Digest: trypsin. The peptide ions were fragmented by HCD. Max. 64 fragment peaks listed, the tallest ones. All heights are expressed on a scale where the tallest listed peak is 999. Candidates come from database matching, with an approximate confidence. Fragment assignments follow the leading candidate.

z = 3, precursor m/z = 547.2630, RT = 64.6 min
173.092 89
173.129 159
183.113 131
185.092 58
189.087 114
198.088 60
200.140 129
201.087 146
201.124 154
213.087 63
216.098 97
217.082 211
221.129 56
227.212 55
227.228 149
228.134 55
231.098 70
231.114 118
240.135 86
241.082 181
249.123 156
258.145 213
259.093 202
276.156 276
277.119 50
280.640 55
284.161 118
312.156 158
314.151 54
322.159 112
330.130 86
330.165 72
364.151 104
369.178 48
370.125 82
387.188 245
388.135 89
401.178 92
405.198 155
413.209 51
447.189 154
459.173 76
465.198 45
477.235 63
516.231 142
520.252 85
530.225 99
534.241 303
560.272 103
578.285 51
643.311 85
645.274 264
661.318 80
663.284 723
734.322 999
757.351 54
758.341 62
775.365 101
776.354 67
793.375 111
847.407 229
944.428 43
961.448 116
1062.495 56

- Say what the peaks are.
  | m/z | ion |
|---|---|
| 276.156 | y2+ |
| 405.198 | y3+ |
| 534.241 | y4+ |
| 663.284 | y5+ |
| 734.322 | y6+ |
| 847.407 | y7+ |
| 961.448 | y8+ |
| 1062.495 | y9+ |
| 201.124 | b2+ |
| 330.165 | b3+ |
| 477.235 | b4+ |
| 578.285 | b5+ |
| 793.375 | b7+ |
| 258.145 | y2-H2O+ |
| 387.188 | y3-H2O+ |
| 516.231 | y4-H2O+ |
| 645.274 | y5-H2O+ |
| 944.428 | y8-NH3+ |
| 183.113 | b2-H2O+ |
| 312.156 | b3-H2O+ |
| 560.272 | b5-H2O+ |
| 661.318 | b6-H2O+ |
| 775.365 | b7-H2O+ |
| 776.354 | b7-NH3+ |
| 173.129 | a2+ |
| 173.092 | internal-AE-CO |
| 189.087 | internal-SE-CO |
| 198.088 | internal-TN-H2O |
| 200.140 | internal-NL-CO |
| 201.087 | internal-AE |
| 216.098 | internal-TN |
| 217.082 | internal-SE |
| 221.129 | internal-FT-CO |
| 228.134 | internal-NL |
| 231.098 | internal-EE-CO |
| 231.114 | internal-FT-H2O |
| 241.082 | internal-EE-H2O |
| 249.123 | internal-FT |
| 259.093 | internal-EE |
| 277.119 | internal-EF |
| 330.130 | internal-AEE |
| 364.151 | internal-SEF |
| 370.125 | internal-EEE-H2O |
| 388.135 | internal-EEE |
| 459.173 | internal-AEEE |
| 465.198 | internal-SEFT |

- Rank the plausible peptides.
    ISEFTTNLAEEEEK: 0.99

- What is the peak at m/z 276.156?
  That peak, m/z 276.156, is y2+: the last 2 residues (EK), charge 1+.

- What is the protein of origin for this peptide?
  Myosin-9a isoform X1 (myh9a, A0A8M2BD16), residues 1005 to 1018.

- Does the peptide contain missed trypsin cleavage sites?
  Missed cleavages: none.